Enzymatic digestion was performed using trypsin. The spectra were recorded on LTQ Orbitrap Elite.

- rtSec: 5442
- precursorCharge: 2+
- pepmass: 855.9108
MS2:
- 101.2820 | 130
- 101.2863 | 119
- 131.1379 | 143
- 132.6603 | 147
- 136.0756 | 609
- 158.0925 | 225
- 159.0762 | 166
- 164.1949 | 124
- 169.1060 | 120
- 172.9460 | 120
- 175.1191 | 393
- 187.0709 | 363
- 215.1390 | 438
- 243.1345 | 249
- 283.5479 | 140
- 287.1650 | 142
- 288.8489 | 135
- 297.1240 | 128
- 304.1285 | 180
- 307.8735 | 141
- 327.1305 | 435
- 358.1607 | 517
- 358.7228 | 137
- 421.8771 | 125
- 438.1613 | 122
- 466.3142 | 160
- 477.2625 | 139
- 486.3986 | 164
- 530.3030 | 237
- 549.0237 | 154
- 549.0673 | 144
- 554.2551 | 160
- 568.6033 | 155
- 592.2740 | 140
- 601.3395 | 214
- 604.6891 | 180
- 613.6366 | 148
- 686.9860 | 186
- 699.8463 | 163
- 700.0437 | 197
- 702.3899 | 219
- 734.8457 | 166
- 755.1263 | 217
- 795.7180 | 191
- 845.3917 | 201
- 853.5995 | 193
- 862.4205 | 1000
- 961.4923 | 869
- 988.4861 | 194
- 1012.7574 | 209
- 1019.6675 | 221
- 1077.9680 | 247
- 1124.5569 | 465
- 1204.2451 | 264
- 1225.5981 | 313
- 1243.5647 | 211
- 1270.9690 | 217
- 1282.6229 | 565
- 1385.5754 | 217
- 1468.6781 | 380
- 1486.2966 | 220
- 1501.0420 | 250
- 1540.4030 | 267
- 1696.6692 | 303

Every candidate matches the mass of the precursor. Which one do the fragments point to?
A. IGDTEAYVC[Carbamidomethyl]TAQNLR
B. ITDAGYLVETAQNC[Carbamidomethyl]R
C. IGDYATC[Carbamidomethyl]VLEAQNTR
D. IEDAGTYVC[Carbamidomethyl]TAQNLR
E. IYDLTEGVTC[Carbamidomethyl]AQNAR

Candidate D, IEDAGTYVC[Carbamidomethyl]TAQNLR. b and y ion matches: 7 for A, 2 for B, 1 for C, 13 for D and 1 for E.

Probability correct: 99%
Ions assigned:
136.0756 Y immonium
158.0925 y1-NH3
159.0762 int(GT)
175.1191 y1
187.0709 int(DA)
215.1390 a2
243.1345 b2
358.1607 b3
530.3030 y4
601.3395 y5
702.3899 y6
734.8457 y13(2+)
845.3917 y7-NH3
862.4205 y7
961.4923 y8
1124.5569 y9
1225.5981 y10
1282.6229 y11
1468.6781 y13